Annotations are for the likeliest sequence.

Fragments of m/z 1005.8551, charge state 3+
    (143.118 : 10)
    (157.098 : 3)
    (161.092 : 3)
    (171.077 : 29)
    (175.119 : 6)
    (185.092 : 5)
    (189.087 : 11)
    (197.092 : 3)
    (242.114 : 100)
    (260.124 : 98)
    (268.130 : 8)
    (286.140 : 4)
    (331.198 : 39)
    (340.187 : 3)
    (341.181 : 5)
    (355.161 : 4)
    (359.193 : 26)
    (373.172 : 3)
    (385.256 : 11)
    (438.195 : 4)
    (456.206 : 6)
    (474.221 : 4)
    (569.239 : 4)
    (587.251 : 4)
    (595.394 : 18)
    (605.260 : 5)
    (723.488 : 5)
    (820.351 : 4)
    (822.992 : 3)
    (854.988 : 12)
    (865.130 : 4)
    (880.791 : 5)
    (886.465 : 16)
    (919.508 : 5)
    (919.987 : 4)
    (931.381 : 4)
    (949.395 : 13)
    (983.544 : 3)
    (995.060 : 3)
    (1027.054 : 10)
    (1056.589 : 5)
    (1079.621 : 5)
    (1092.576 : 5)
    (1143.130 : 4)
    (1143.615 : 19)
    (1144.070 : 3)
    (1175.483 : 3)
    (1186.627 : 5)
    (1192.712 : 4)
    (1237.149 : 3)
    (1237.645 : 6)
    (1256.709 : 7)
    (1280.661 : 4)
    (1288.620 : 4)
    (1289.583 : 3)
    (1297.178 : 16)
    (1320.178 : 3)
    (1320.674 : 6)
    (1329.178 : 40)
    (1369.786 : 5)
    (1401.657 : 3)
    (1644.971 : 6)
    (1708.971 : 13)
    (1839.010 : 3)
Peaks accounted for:
242.11: b3-18
260.12: b3
1329.18: y24^2
331.20: a4
171.08: b2-18
359.19: b4
1143.62: y10
595.39: y5
1297.18: y24-64^2
1708.97: y15
854.99: y15^2
189.09: b2
385.26: y3
1027.05: y18^2
268.13: internal PST-18
1256.71: y11
1644.97: y15-64
1320.67: y24-17^2
175.12: y1
1237.65: y22^2 isotope
1092.58: y19^2
723.49: y6
1079.62: y10-64
919.51: y16^2
1056.59: y9
341.18: b4-18
185.09: internal PS
605.26: internal PSTSTM
1369.79: y12
286.14: internal PST
355.16: internal QEP
1280.66: y23^2
474.22: internal PSTST
1192.71: y11-64
373.17: internal PSTS
822.99: y15-64^2
1320.18: y24-18^2
161.09: a2
157.10: internal PS-28
1237.15: y22^2
995.06: y18-64^2
983.54: y17^2
340.19: internal PEL
Candidates, best first:
#1 TSAVPSTSTMSQEPELLISGM(ox)EKPLPLR, probability 0.99
Modifications: oxidation on M21
Chemical formula: C129H219N33O45S2
Theoretical neutral mass: 3014.5304 Da
Bond coverage: 18 of 27
Source protein: Stimulator of interferon genes protein (STING1, Q86WV6)
Residues: 348-375
Taxon: Homo sapiens
Neutral mass: 3014.543 Da
Stretches of unproven order: T1-S2, T7-T9, P14-L16, G20-E22, P24-L25, P26-L27

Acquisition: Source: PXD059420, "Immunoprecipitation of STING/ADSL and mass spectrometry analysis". Sample from Homo sapiens. Enzyme: trypsin. Precursors were fragmented using HCD; instrument: LTQ Orbitrap Elite.